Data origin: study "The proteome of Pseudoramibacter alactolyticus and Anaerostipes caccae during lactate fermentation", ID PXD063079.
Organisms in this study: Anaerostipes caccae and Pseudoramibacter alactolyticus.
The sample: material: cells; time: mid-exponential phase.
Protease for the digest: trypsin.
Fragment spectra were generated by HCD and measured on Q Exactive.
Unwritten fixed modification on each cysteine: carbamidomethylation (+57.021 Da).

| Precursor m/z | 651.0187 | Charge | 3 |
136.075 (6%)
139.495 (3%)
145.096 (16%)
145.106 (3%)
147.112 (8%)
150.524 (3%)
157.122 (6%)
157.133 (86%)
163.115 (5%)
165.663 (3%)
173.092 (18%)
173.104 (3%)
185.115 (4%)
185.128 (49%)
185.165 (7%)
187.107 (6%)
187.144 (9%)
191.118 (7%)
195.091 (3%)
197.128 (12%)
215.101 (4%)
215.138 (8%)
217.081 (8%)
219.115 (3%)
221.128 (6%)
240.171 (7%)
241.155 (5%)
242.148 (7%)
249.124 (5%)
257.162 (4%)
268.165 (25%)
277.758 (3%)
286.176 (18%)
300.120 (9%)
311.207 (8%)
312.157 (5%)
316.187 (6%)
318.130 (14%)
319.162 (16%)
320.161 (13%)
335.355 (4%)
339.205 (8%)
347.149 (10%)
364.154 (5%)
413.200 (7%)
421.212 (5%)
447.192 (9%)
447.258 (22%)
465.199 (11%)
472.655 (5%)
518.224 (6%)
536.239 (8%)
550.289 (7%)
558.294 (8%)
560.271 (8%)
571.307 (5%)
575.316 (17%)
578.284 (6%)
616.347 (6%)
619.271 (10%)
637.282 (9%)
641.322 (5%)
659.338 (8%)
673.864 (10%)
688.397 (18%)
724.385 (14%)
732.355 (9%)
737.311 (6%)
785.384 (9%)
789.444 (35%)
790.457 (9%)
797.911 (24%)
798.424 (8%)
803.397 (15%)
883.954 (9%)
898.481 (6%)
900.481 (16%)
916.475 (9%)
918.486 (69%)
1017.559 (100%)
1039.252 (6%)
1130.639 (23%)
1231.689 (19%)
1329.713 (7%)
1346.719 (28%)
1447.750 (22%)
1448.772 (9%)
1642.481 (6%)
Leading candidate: ALTAFTDTIVETLQKGDK
Certainty: 99%
Alternative assignments: none
PTMs: none | Molecular formula: C86H143N21O30 | Calculated monoisotopic mass: 1950.0310 Da | Mass error: +1.7 ppm | Matched intensity: 74% | Backbone bonds with an ion: 15 of 17 | From protein: DNA-binding protein HU (hup, E6MGM2) | Organism: Pseudoramibacter alactolyticus | Observed mass: 1950.034 Da | Residues the ladder does not order: A1-L2, G16-D17
Fragment annotation: y9 at 1017.559 | a2 at 157.133 | y8 at 918.486 | b2 at 185.128 | y7 at 789.444 | y12 at 1346.719 | b3-H2O at 268.165 | y14 2+ at 797.911 | y10 at 1130.639 | y13 at 1447.750 | y4 at 447.258 | y11 at 1231.689 | y6 at 688.397 | b3 at 286.176 | internal TA at 173.092 | y5 at 575.316 | y8-H2O at 900.481 | y3 at 319.162 | internal TA-CO at 145.096 | b8-H2O at 803.397 | internal TDT at 318.130 | y13 2+ at 724.385 | internal TAF at 320.161 | internal LT-H2O at 197.128 | internal FTDT at 465.199 | y12 2+ at 673.864 | b9-H2O at 916.475 | internal LT-CO at 187.144 | internal TDT-H2O at 300.120 | y16 2+ at 883.954 | internal LT at 215.138 | y1 at 147.112 | y5-NH3 at 558.294 | b4-H2O at 339.205 | internal TD at 217.081 | internal LQ at 242.148 | internal AF-CO at 191.118 | internal FT-CO at 221.128 | y11 2+ at 616.347 | internal FT at 249.124 | internal QK at 257.162 | internal AF at 219.115